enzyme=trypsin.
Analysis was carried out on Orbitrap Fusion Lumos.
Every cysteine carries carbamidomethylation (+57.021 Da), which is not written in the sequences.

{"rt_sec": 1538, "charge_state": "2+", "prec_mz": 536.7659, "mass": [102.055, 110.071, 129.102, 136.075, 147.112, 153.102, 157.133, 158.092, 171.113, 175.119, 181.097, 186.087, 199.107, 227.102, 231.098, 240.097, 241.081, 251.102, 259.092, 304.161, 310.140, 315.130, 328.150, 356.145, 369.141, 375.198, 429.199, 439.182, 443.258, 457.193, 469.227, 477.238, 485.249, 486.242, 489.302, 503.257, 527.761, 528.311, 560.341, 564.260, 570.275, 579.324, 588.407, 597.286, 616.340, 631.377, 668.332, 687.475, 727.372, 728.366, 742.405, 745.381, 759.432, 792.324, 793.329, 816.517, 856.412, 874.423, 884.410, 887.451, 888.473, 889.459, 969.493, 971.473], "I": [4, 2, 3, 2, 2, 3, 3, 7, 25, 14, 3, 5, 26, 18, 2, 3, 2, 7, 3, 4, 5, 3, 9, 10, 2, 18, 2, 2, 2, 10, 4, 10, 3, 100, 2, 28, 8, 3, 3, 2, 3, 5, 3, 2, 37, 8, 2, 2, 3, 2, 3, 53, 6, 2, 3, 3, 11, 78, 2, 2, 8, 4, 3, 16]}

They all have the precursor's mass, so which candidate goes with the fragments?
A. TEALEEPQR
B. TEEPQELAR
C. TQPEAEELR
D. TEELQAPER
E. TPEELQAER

It is E, TPEELQAER. Count of matched b and y ions: 4 for A, 6 for B, 3 for C, 5 for D and 13 for E.

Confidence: 0.99
Fragment ions: 175.119 -> y1 | 304.161 -> y2 | 375.198 -> y3 | 503.257 -> y4 | 616.340 -> y5 | 745.381 -> y6 | 874.423 -> y7 | 971.473 -> y8 | 486.242 -> y8++ | 199.107 -> b2 | 328.150 -> b3 | 457.193 -> b4 | 570.275 -> b5 | 158.092 -> y1-NH3 | 485.249 -> y4-H2O | 727.372 -> y6-H2O | 856.412 -> y7-H2O | 429.199 -> y7-NH3++ | 477.238 -> y8-H2O++ | 181.097 -> b2-H2O | 310.140 -> b3-H2O | 439.182 -> b4-H2O | 171.113 -> a2 | 527.761 -> p-H2O++ | 227.102 -> int. PE | 231.098 -> int. EE-CO | 241.081 -> int. EE-H2O | 259.092 -> int. EE | 356.145 -> int. PEE | 469.227 -> int. PEEL | 597.286 -> int. PEELQ | 102.055 -> E immonium